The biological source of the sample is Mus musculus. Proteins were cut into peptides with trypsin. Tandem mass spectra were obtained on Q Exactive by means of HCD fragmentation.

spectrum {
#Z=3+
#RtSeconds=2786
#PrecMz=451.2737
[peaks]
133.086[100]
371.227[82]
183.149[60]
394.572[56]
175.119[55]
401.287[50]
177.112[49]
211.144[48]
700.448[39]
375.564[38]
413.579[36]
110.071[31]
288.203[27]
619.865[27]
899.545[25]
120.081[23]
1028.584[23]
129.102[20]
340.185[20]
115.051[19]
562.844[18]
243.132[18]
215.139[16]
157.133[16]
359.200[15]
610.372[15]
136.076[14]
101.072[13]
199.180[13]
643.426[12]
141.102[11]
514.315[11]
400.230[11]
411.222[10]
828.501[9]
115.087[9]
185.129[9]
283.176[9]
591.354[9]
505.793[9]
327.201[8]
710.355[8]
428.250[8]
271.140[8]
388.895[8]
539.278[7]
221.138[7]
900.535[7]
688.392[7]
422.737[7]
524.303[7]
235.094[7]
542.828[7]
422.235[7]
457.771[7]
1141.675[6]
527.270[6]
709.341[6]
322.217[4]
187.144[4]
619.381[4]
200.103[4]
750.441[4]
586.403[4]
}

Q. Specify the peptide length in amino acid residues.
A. Residue count: 11.

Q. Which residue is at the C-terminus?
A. Arginine, symbol R.

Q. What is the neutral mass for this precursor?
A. 1350.799 Da, where the mass equals 3 times (m/z − 1.00728).

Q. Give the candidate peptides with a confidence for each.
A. LPLEAQGK[GG]LIR
Estimated confidence: 99%
Alternatives: none close

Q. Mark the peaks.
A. 101.072 [Imm-Q], 175.119 [y1], 183.149 [a2], 211.144 [b2], 288.203 [y2], 322.217 [y4^2+], 340.185 [int(PLE)], 401.287 [y3], 411.222 [int(PLEA)], 413.579 [y10^3+], 505.793 [y8-H2O^2+], 524.303 [b5], 619.865 [y10^2+], 643.426 [y4], 700.448 [y5], 828.501 [y6], 899.545 [y7], 1028.584 [y8], 1141.675 [y9]